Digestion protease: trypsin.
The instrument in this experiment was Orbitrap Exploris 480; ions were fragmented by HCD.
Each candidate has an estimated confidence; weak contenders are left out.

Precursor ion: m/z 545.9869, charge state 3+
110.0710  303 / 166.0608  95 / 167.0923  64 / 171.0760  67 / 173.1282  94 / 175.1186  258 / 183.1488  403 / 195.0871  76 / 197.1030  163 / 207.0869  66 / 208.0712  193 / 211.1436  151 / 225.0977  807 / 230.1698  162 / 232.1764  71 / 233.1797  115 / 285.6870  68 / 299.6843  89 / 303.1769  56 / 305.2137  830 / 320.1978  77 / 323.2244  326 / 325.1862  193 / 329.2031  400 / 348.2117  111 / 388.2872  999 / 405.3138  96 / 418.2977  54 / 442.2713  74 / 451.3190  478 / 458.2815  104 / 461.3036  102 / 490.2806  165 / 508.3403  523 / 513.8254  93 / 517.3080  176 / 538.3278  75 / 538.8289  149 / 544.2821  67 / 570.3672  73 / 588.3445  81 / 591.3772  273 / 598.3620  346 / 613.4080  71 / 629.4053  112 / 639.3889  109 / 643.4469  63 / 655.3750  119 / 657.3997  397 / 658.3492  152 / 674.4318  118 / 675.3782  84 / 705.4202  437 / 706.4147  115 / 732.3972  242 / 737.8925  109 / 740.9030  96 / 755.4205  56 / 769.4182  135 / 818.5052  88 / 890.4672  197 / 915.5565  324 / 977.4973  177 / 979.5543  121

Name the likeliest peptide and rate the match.
SHK[TMTpro]PLNM[Oxidation]GK[TMTpro]
Estimated confidence: 95%
Lower-ranked matches: -

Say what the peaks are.
mz,ion
451.3190,y1
508.3403,y2
655.3750,y3
769.4182,y4
979.5543,y6
490.2806,y6²⁺
225.0977,b2
657.3997,b3
329.2031,b3²⁺
591.3772,y3-CH4SO
705.4202,y4-CH4SO
818.5052,y5-CH4SO
915.5565,y6-CH4SO
458.2815,y6-CH4SO²⁺
207.0869,b2-H2O
639.3889,b3-H2O
320.1978,b3-H2O²⁺
197.1030,a2
629.4053,a3
325.1862,internal PLN
643.4469,internal K[TMTpro]PL
110.0710,imm. H
305.2137,tag ion

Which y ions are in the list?
y1, y2, y3, y4 and y6.

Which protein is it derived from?
Complement C4-A (C4A, P0C0L4), residues 615 to 623; number of other genes with the same peptide: 1.

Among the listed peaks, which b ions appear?
b2 and b3.

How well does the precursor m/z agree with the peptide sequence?
Using the theoretical m/z of 545.9881, one obtains an error of -2.1 ppm.